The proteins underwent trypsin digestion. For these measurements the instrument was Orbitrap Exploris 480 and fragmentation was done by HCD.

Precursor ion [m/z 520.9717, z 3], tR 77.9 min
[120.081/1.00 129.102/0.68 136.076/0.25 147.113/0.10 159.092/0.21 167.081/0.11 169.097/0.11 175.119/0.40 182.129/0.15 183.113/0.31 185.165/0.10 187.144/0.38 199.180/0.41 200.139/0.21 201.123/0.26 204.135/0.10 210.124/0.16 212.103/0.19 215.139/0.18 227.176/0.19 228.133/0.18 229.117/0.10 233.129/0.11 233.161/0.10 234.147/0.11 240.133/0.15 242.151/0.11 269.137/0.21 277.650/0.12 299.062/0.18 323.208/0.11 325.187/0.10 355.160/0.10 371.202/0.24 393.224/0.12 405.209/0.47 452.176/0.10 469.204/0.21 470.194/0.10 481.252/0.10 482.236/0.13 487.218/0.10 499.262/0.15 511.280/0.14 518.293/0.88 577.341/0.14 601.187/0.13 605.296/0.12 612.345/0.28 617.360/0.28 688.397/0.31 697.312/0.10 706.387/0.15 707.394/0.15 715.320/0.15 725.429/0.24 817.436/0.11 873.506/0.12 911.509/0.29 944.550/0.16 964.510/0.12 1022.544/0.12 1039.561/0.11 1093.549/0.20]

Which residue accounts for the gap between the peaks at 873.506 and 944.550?
The difference is 71.044, which corresponds to alanine (A), residue mass 71.037.

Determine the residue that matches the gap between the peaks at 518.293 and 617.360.
Gap of 99.067 observed, consistent with residue mass 99.068 for valine (V).

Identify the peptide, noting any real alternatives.
LLLKEFEAVLTER (near certain, 99%)

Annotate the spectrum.
120.081,imm F
175.119,y1
199.180,a2
227.176,b2
405.209,y3
518.293,y4
617.360,y5
688.397,y6
817.436,y7
873.506,b7
944.550,b8
964.510,y8
1093.549,y9
Probably mixed in: EKDNIDITLQWLIQHSK, charge 4, m/z 521.03; its peaks: y1 147.113, y2 234.147, y3 371.202, y4 499.262, y5 612.345, b6 715.320, y6 725.429, y7 911.509, y8 1039.561